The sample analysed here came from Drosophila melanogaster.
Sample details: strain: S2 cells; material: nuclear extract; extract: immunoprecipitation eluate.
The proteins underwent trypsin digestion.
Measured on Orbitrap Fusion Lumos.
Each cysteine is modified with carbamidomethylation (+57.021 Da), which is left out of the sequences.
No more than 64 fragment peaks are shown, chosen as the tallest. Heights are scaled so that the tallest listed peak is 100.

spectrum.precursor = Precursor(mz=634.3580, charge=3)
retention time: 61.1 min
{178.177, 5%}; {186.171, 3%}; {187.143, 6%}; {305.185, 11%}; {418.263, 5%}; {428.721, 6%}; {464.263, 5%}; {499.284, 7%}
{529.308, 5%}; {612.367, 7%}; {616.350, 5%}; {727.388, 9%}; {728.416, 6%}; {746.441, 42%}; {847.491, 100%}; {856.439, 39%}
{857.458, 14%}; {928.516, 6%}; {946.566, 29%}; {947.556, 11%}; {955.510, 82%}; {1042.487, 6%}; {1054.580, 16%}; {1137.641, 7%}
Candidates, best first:
- AKGEILDEVVTLSQISAK: 99%
Chemical formula: C83H145N21O29 | Error: +0.2 ppm | Matched intensity: 84% | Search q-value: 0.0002
Peak identities:
- y8, 847.491
- b9, 955.510
- y7, 746.441
- b8, 856.439
- y9, 946.566
- b10, 1054.580
- y3, 305.185
- b7, 727.388
- b6, 612.367
- b5, 499.284
- y7-H2O, 728.416
- b8 2+, 428.721
- y5-NH3, 529.308
- y4, 418.263